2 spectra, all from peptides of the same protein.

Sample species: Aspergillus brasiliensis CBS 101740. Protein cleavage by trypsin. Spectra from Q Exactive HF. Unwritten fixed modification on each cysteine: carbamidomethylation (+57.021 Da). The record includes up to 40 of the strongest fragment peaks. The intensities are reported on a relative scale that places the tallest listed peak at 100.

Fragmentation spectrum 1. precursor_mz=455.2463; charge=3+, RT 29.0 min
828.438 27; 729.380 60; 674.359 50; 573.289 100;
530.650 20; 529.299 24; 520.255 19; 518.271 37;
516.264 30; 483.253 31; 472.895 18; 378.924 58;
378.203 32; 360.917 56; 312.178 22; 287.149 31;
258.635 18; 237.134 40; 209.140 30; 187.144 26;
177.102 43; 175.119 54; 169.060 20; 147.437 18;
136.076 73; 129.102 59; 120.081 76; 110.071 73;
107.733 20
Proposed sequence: EGIVHVGVGGFHR
Match probability: 0.99
Peak identities: 175.119 is y(1), 312.178 is y(2), 516.264 is y(4), 258.635 is y(4)(2+), 573.289 is y(5), 287.149 is y(5)(2+), 729.380 is y(7), 828.438 is y(8), 483.253 is y(9)(2+), 169.060 is b(2)-H2O, 518.271 is b(5)-H2O, 674.359 is b(7)-H2O, 209.140 is internal VH-CO, 237.134 is internal VH, 110.071 is imm H, 120.081 is imm F

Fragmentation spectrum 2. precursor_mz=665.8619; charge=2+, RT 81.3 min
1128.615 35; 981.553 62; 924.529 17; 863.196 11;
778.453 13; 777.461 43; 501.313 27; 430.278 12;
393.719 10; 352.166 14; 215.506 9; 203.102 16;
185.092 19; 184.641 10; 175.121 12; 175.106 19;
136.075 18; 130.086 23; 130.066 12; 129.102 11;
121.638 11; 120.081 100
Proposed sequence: TTFGFLYAALAR
Match probability: 0.99
Peak identities: 175.121 is y(1), 430.278 is y(4), 501.313 is y(5), 777.461 is y(7), 924.529 is y(8), 981.553 is y(9), 1128.615 is y(10), 203.102 is b(2), 185.092 is b(2)-H2O, 175.106 is a(2), 352.166 is internal FGF, 120.081 is imm F, 136.075 is imm Y

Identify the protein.
Mannitol 2-dehydrogenase (ASPBRDRAFT_197155, A0A1L9UFL0).

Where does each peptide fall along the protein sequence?
EGIVHVGVGGFHR (35-47), TTFGFLYAALAR (173-184).

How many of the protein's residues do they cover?
25 of 502 residues; coverage 5%.